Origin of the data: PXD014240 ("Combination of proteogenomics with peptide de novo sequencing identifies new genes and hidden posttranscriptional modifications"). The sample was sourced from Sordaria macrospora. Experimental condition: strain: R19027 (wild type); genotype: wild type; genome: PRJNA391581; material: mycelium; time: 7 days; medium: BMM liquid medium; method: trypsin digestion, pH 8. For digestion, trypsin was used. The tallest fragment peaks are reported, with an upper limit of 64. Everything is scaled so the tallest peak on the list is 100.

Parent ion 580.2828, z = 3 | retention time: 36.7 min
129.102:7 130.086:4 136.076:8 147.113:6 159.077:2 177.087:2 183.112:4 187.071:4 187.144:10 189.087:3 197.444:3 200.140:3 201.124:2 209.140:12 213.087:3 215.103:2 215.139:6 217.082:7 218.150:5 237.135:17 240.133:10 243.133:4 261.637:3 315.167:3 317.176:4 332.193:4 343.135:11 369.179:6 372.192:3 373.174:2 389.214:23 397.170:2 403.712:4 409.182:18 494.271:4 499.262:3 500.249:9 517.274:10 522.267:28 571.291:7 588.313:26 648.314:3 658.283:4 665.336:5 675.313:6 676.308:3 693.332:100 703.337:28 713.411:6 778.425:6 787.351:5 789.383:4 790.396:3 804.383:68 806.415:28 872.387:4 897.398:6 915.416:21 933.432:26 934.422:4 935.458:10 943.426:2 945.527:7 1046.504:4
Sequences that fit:
  HVGDLGNLETDAQGNAK - 0.99
Mods: none | Elemental formula: C71H115N23O28 | Monoisotopic mass: 1737.8282 Da | Share of listed intensity explained: 81% | Cleavages seen: 13 of 16 | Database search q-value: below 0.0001 | Species: Sordaria macrospora | Neutral mass: 1737.827 Da
Peak annotations: 129.102 y1-H2O+ | 130.086 y1-NH3+ | 147.113 y1+ | 159.077 int. DA-CO | 187.071 int. DA | 189.087 int. TD-CO | 200.140 y2-H2O+ | 201.124 y2-NH3+ | 209.140 a2+ | 215.139 int. LE-CO | 217.082 int. TD | 218.150 y2+ | 237.135 b2+ | 243.133 int. LE | 261.637 b5++ | 315.167 y3-NH3+ | 332.193 y3+ | 372.192 y4-NH3+ | 389.214 y4+ | 403.712 b8++ | 409.182 b4+ | 494.271 a5+ | 500.249 y5-NH3+ | 517.274 y5+ | 522.267 b5+ | 588.313 y6+ | 665.336 a7+ | 676.308 b7-NH3+ | 693.332 b7+ | 703.337 y7+ | 778.425 a8+ | 787.351 y8-NH3+ | 789.383 b8-NH3+ | 804.383 y8+ | 806.415 b8+ | 915.416 y9-H2O+ | 933.432 y9+ | 935.458 b9+ | 1046.504 y10+